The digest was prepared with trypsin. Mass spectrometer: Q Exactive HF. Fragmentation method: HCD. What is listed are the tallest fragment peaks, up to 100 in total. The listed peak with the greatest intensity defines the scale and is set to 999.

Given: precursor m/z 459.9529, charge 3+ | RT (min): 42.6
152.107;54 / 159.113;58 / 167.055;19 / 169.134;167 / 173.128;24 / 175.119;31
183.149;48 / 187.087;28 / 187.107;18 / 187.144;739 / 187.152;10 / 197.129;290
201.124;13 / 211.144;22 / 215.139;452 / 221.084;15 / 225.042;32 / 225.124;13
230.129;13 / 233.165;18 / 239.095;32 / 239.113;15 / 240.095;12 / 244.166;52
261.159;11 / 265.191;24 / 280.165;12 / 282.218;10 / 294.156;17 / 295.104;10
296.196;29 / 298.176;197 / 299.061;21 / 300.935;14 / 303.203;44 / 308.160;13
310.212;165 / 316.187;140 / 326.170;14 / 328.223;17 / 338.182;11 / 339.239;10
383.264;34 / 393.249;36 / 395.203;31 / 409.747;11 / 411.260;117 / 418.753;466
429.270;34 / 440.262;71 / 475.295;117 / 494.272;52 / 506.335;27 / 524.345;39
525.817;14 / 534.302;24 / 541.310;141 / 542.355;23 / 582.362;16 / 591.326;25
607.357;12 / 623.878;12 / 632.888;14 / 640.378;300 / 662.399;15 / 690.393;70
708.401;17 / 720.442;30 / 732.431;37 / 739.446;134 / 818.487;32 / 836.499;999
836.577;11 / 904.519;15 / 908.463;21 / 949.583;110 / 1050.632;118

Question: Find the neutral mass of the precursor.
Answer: 1376.837 Da, obtained as 3 × (m/z − 1.00728).

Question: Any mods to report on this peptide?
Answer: None to report.

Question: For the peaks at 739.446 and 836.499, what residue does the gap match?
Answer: The gap amounts to 97.053; the matching residue is proline (P) at residue mass 97.053.

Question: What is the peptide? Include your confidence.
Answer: ITLTLPVVTHGVK (high)

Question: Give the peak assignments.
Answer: [(836.499, "y8"), (187.144, "a2"), (418.753, "y8^2+"), (215.139, "b2"), (640.378, "y6"), (197.129, "b2-18"), (298.176, "TLT-18 internal"), (310.212, "b3-18"), (541.310, "y5"), (316.187, "TLT internal"), (739.446, "y7"), (1050.632, "y10"), (475.295, "y9^2+"), (411.260, "b4-18"), (949.583, "y9"), (440.262, "y4"), (152.107, "y3^2+"), (183.149, "LP-28 internal"), (303.203, "y3"), (524.345, "b5-18"), (429.270, "b4"), (818.487, "y8-18"), (395.203, "VTHG internal"), (296.196, "PVV internal"), (591.326, "PVVTHG internal"), (534.302, "PVVTH internal"), (173.128, "VT-28 internal"), (542.355, "b5"), (211.144, "LP internal"), (328.223, "b3"), (294.156, "HGV internal"), (582.362, "y11^2+"), (239.113, "TH internal"), (632.888, "y12^2+"), (525.817, "y10^2+"), (201.124, "VT internal"), (623.878, "y12-18^2+"), (338.182, "VTH internal"), (409.747, "y8-18^2+")]